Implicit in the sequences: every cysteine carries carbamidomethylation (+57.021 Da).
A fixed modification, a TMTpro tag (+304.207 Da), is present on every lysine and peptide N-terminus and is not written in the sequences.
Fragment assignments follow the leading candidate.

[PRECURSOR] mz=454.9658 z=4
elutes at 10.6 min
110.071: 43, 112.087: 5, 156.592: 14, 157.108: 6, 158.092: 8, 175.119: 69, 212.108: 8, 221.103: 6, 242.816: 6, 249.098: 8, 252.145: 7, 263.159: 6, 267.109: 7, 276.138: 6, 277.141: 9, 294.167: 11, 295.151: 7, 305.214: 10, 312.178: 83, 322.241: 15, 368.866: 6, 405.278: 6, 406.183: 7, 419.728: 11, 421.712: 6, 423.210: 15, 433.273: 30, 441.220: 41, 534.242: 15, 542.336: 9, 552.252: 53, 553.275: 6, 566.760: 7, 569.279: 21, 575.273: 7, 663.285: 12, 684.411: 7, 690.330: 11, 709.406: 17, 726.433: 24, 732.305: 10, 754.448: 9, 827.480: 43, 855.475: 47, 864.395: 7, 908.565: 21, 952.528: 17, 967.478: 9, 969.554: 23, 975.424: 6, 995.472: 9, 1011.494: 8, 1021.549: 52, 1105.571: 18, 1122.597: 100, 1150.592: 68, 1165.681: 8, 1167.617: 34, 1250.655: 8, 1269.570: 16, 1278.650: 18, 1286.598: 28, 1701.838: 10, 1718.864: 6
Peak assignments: 110.071 imm. H, 112.087 imm. R-NH3, 156.592 y2++, 157.108 y1-H2O+, 158.092 y1-NH3+, 175.119 y1+, 212.108 y3-H2O++, 242.816 b3+++, 249.098 EH-H2O internal, 267.109 EH internal, 276.138 y4-H2O++, 294.167 y2-H2O+, 295.151 y2-NH3+, 305.214 intact tag, 312.178 y2+, 405.278 a1+, 419.728 b4-NH3++, 423.210 y3-H2O+, 433.273 b1+, 441.220 y3+, 542.336 a2+, 552.252 y4-NH3+, 569.279 y4+, 575.273 y9-H3PO4++, 709.406 b3-NH3+, 726.433 b3+, 827.480 a4+, 855.475 b4+, 864.395 y7-H3PO4+, 952.528 b5+, 1021.549 b6-H3PO4+, 1150.592 b7-H3PO4+, 1278.650 b8-H3PO4+, 1286.598 y10-H3PO4+
Proposed peptide: QHREPS(+79.97)EQEHR 99%
PTMs: phosphorylation on S6
Monoisotopic mass: 1815.8338 Da
Precursor error: +0.2 ppm
Intensity explained: 66%
Bonds covered: 8 of 10
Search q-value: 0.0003
Protein match: Smad nuclear-interacting protein 1 (Snip1, Q8BIZ6)
Taxon: Mus musculus
Observed mass: 1815.834 Da

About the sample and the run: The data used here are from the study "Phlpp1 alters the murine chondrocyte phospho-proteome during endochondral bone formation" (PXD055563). Organism(s): Mus musculus. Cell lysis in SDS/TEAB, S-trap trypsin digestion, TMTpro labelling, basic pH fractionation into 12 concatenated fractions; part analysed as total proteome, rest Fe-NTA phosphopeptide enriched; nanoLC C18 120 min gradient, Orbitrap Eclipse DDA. Sample conditions: material: chondrocytes; extract: phosphopeptide enriched (Fe-NTA); fraction: 04. Digestion: trypsin.